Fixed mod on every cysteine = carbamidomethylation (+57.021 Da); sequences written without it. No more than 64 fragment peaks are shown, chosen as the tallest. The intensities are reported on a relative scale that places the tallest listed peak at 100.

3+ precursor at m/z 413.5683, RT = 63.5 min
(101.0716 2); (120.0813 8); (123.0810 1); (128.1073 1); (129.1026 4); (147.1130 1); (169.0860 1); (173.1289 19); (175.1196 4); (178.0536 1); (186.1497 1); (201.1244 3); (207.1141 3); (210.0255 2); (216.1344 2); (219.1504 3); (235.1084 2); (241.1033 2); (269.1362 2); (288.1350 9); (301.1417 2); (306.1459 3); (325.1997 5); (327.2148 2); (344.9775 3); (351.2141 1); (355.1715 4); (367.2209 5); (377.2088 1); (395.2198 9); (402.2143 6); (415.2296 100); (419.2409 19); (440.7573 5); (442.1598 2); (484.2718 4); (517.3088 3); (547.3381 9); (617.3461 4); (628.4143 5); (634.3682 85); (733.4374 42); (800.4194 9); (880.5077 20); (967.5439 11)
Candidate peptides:
  TVASFVSKPFR (confidence 99%)
Modifications: none
Mass error: +0.9 ppm
Backbone bonds with an ion: 8 of 10
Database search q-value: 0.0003
Neutral mass: 1237.683 Da
Identified fragments:
(101.0716 2) (unassigned); (120.0813 8) (Imm-F); (123.0810 1) (unassigned); (128.1073 1) (unassigned); (129.1026 4) (unassigned); (147.1130 1) (unassigned); (169.0860 1) (unassigned); (173.1289 19) (a2+); (175.1196 4) (y1+); (178.0536 1) (unassigned); (186.1497 1) (unassigned); (201.1244 3) (b2+); (207.1141 3) (internal-SF-CO); (210.0255 2) (unassigned); (216.1344 2) (internal-SK); (219.1504 3) (unassigned); (235.1084 2) (internal-SF); (241.1033 2) (unassigned); (269.1362 2) (unassigned); (288.1350 9) (internal-ASF-H2O); (301.1417 2) (unassigned); (306.1459 3) (internal-ASF); (325.1997 5) (unassigned); (327.2148 2) (unassigned); (344.9775 3) (unassigned); (351.2141 1) (unassigned); (355.1715 4) (unassigned); (367.2209 5) (y6++); (377.2088 1) (unassigned); (395.2198 9) (unassigned); (402.2143 6) (y3-NH3+); (415.2296 100) (unassigned); (419.2409 19) (y3+); (440.7573 5) (y7++); (442.1598 2) (unassigned); (484.2718 4) (y8++); (517.3088 3) (unassigned); (547.3381 9) (y4+); (617.3461 4) (y5-NH3+); (628.4143 5) (unassigned); (634.3682 85) (y5+); (733.4374 42) (y6+); (800.4194 9) (unassigned); (880.5077 20) (y7+); (967.5439 11) (y8+)

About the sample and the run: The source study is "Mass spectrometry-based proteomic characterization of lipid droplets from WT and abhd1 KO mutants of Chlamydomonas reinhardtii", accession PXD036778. Organism: Chlamydomonas reinhardtii. Lipid droplets were isolated from nitrogen-starved Chlamydomonas reinhardtii wild type and two abhd1 insertional knockout mutants. Label-free proteomics compares the LD protein composition between the mutants and wild type, with three replicates each. Lipid droplets isolated by sucrose gradient flotation from French-press lysed N-starved cells, detergent and salt washed, trypsin digested, nanoLC-MS/MS on Q Exactive HF, label-free. Sample details: material: isolated lipid droplets; treatment: nitrogen starvation; genotype: abhd1-1 knockout. The peptides come from proteins digested with trypsin. The measurements were made on Q Exactive HF.